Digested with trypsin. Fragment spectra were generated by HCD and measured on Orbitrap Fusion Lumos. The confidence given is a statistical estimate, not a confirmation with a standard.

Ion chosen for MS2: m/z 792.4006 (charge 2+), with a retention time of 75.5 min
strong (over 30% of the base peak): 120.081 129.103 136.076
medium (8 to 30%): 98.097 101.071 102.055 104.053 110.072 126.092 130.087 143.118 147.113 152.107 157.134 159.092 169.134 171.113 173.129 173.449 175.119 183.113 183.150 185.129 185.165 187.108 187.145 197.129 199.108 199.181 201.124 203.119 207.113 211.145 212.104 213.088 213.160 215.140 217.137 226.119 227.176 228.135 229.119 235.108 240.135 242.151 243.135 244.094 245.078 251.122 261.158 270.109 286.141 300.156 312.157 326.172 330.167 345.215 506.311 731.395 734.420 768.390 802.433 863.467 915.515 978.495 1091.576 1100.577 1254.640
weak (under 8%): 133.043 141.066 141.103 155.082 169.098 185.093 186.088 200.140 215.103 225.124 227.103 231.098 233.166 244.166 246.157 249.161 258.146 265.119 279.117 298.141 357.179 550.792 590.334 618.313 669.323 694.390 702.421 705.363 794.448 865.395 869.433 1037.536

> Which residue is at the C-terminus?
R, arginine.

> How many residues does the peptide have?
13 residues.

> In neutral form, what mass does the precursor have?
1582.787 Da, obtained as 2 × (m/z − 1.00728).

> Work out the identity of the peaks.
mz,ion
175.119,y1 +R
246.157,y2 +A
506.311,y4 +FL
734.420,y6 +LD
863.467,y7 +E
978.495,y8 +D
1091.576,y9 +L
1254.640,y10 +Y
201.124,b2 +VT
330.167,b3 +E
183.113,b2-H2O
312.157,b3-H2O
173.129,a2
102.055,immonium E
120.081,immonium F
136.076,immonium Y

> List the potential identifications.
{"VTEYLDELDFLAR": 0.99}

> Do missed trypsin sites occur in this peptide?
Zero.

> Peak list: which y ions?
y1, y2, y4, y6, y7, y8, y9 and y10.

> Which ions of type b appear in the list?
b2 and b3.

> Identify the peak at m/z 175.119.
It is y1 at m/z 175.119: the last residue (R), charge 1+.